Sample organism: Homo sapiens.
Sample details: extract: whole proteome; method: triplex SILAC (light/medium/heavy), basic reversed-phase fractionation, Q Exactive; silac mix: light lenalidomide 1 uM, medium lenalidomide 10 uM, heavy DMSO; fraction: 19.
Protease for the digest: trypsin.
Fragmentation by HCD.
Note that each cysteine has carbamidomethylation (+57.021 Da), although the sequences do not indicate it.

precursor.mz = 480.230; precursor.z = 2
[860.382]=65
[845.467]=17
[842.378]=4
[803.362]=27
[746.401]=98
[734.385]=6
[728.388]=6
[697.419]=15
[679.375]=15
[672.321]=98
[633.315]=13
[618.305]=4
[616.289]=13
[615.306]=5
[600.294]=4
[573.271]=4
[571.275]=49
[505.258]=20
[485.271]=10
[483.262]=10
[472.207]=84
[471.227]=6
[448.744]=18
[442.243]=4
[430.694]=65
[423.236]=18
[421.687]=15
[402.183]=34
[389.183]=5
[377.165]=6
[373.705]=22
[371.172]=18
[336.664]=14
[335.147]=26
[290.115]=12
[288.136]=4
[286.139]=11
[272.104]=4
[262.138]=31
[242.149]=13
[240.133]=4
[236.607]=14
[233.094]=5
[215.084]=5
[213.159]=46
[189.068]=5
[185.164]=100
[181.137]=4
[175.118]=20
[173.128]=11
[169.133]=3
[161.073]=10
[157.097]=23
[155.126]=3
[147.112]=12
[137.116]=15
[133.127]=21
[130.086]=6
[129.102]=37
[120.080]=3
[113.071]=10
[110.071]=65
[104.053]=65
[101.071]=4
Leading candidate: VGMTVHCR, 99%
Theoretical neutral mass: 958.4477 Da | Cleavages seen: 7 of 7 | Precursor neutral mass: 958.445 Da
Annotation:
104.053: immonium M
110.071: immonium H
129.102: a2
157.097: b2
161.073: internal-GM-28
175.118: y1
189.068: internal-GM
215.084: internal-MT-18
233.094: internal-MT
272.104: internal-GMT-18
286.139: y4^2+
288.136: b3
290.115: internal-GMT
335.147: y2
336.664: y5^2+
371.172: b4-18
389.183: b4
402.183: y6^2+
421.687: y7-18^2+
430.694: y7^2+
471.227: p-18^2+
472.207: y3
571.275: y4
672.321: y5
803.362: y6
842.378: y7-18
860.382: y7